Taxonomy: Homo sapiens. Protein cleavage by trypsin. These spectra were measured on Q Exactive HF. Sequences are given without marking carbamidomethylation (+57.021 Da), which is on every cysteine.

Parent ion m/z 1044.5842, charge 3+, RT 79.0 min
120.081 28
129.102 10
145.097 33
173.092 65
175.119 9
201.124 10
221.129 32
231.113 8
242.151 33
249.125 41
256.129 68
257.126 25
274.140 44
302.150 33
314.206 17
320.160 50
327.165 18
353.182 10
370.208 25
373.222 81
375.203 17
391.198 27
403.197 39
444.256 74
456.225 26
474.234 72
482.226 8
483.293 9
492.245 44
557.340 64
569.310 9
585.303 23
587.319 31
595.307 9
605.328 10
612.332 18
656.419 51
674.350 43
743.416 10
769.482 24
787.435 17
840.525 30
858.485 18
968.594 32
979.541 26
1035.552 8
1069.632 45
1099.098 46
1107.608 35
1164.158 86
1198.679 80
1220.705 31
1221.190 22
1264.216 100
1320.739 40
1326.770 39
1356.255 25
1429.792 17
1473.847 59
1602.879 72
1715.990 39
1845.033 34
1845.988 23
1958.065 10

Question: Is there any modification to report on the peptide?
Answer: No, nothing to report.

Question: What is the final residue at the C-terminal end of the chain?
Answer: R, arginine.

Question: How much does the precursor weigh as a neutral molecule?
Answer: Result 3130.731 Da; calc: (m/z − 1.00728) × 3.

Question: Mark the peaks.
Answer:
120.08 → imm(F)
145.10 → a2
173.09 → b2
175.12 → y1
201.12 → internal IS
221.13 → internal TF-CO
231.11 → internal TF-H2O
242.15 → internal LQ
249.13 → internal TF
256.13 → b3-H2O
257.13 → internal QQ
274.14 → b3
302.15 → internal ATF-H2O
314.21 → internal ISI
320.16 → internal ATF
370.21 → internal LQQ
373.22 → y3
391.20 → internal ATFA
403.20 → b4-H2O
444.26 → y4
474.23 → b5-H2O
483.29 → internal ILQQ
492.25 → b5
557.34 → y5
587.32 → b6-H2O
605.33 → b6
656.42 → y6
674.35 → b7-H2O
769.48 → y7
787.44 → b8-H2O
840.53 → y8
858.49 → y15++
968.59 → y9
979.54 → y17++
1069.63 → y10
1099.10 → y19-NH3++
1107.61 → y19++
1164.16 → y20++
1198.68 → y11
1220.71 → y21++
1264.22 → y22++
1320.74 → y23++
1326.77 → y12
1356.26 → y24++
1429.79 → y25++
1473.85 → y13
1602.88 → y14
1715.99 → y15
1845.03 → y16
1958.07 → y17

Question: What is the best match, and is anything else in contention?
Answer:
#1 TATFAISILQQLEIEFKETQALVLAPTR: 0.99